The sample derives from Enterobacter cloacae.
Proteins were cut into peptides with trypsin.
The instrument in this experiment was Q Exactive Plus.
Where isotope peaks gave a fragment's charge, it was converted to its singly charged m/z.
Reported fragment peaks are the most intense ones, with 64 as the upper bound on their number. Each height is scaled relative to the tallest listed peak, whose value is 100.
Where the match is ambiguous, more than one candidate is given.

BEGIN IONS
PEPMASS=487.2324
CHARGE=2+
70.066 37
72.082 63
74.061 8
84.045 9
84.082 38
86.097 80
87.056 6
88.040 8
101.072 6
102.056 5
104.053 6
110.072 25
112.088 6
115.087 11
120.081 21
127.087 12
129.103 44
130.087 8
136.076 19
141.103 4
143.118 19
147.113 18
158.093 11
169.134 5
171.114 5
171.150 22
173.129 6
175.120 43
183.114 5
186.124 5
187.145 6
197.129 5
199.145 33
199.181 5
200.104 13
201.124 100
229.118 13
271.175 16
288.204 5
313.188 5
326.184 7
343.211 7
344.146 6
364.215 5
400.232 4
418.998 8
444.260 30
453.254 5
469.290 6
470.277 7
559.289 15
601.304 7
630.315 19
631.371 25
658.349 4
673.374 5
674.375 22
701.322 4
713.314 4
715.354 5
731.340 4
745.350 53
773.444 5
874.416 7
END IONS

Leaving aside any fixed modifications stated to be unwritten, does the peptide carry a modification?
No, none.

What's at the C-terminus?
Arginine, symbol R.

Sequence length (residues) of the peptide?
Number of residues: 9.

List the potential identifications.
DIDADTPAR
Match confidence: near certain
Other contenders: n/a

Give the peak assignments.
70.066 P immonium, 74.061 T immonium, 86.097 L/I immonium, 88.040 a1, 112.088 R-NH3 immonium, 158.093 y1-NH3, 175.120 y1, 201.124 a2, 229.118 b2, 326.184 y3-NH3, 343.211 y3, 344.146 b3, 444.260 y4, 559.289 y5, 630.315 y6, 745.350 y7

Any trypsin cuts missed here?
It has none.

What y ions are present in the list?
y1, y3, y4, y5, y6 and y7.